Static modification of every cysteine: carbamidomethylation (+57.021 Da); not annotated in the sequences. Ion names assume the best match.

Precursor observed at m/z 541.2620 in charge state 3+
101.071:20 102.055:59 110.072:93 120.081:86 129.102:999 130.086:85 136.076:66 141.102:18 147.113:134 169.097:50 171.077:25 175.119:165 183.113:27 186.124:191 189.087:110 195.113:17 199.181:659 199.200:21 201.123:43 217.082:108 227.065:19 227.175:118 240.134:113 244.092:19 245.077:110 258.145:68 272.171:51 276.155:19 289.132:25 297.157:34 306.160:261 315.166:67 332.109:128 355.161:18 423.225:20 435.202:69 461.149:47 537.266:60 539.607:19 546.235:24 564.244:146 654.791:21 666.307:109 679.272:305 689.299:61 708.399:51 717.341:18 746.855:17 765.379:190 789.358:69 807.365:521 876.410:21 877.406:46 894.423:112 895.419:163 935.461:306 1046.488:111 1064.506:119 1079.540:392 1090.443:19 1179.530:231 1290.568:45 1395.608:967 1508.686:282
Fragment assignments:
m/z 175.12: y1 +R
m/z 306.16: y2 +M
m/z 435.20: y3 +E
m/z 564.24: y4 +E
m/z 679.27: y5 +D
m/z 807.37: y6 +K
m/z 935.46: y7 +K
m/z 1064.51: y8 +E
m/z 1179.53: y9 +D
m/z 654.79: y10^2 +E
m/z 1395.61: y11 +S
m/z 1508.69: y12 +I
m/z 227.18: b2 +II
m/z 289.13: y2-NH3
m/z 546.24: y4-H2O
m/z 789.36: y6-H2O
m/z 1046.49: y8-H2O
m/z 1290.57: y10-H2O
m/z 689.30: y11-H2O^2
m/z 199.18: a2
m/z 183.11: internal-IS-H2O
m/z 189.09: internal-SE-CO
m/z 201.12: internal-IS
m/z 217.08: internal-SE
m/z 227.07: internal-ED-H2O
m/z 240.13: internal-EK-H2O
m/z 245.08: internal-ED
m/z 258.15: internal-EK
m/z 332.11: internal-SED
m/z 461.15: internal-SEDE
m/z 102.06: imm. E
ID: IISEDEKKDEEMR - 0.99
Modified residues: none | Elemental formula: C66H112N18O27S | Calculated mass: 1620.7665 Da | Precursor error: -1.4 ppm | Explained intensity: 62% | Cleavages seen: 12 of 12 | Protein match: Serine/threonine-protein kinase 10 (STK10, O94804) | Protein positions: 547-559 | Observed mass: 1620.764 Da

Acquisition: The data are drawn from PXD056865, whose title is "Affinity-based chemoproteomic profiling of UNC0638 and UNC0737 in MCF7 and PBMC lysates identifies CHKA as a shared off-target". Sample organism: Homo sapiens. The peptides come from proteins digested with trypsin. MS instrument: Q Exactive. Fragment m/z values are singly charged equivalents where a charge could be assigned, and as recorded otherwise.